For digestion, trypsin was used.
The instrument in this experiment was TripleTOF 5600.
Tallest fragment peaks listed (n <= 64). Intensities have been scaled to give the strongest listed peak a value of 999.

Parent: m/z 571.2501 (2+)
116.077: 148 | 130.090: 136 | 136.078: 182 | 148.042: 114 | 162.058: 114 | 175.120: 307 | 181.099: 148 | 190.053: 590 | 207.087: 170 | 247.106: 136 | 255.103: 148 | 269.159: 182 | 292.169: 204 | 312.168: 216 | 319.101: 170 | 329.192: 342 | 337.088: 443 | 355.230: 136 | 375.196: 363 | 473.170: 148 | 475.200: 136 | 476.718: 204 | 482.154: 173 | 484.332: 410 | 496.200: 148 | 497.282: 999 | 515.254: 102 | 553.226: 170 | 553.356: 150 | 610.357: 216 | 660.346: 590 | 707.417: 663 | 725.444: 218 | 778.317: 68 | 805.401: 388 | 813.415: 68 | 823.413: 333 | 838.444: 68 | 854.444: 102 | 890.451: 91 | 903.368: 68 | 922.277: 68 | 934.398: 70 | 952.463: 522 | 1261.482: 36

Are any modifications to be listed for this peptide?
Yes, this peptide carries acetylation on the N-terminus and oxidation on M1.

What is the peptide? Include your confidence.
[Acetyl]-M[Oxidation]EYYPAPGR [very strong]

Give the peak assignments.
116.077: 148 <?> | 130.090: 136 <?> | 136.078: 182 <imm(Y)> | 148.042: 114 <?> | 162.058: 114 <a1+> | 175.120: 307 <y1+> | 181.099: 148 <?> | 190.053: 590 <b1+> | 207.087: 170 <?> | 247.106: 136 <?> | 255.103: 148 <?> | 269.159: 182 <?> | 292.169: 204 <?> | 312.168: 216 <y3-NH3+> | 319.101: 170 <b2+> | 329.192: 342 <y3+> | 337.088: 443 <?> | 355.230: 136 <?> | 375.196: 363 <?> | 473.170: 148 <?> | 475.200: 136 <?> | 476.718: 204 <?> | 482.154: 173 <b3+> | 484.332: 410 <?> | 496.200: 148 <?> | 497.282: 999 <y5+> | 515.254: 102 <?> | 553.226: 170 <int(EYYP)> | 553.356: 150 <?> | 610.357: 216 <?> | 660.346: 590 <y6+> | 707.417: 663 <?> | 725.444: 218 <?> | 778.317: 68 <?> | 805.401: 388 <?> | 813.415: 68 <?> | 823.413: 333 <y7+> | 838.444: 68 <?> | 854.444: 102 <?> | 890.451: 91 <?> | 903.368: 68 <?> | 922.277: 68 <?> | 934.398: 70 <?> | 952.463: 522 <y8+> | 1261.482: 36 <?>

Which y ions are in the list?
y1, y3, y5, y6, y7 and y8.

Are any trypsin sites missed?
It has none.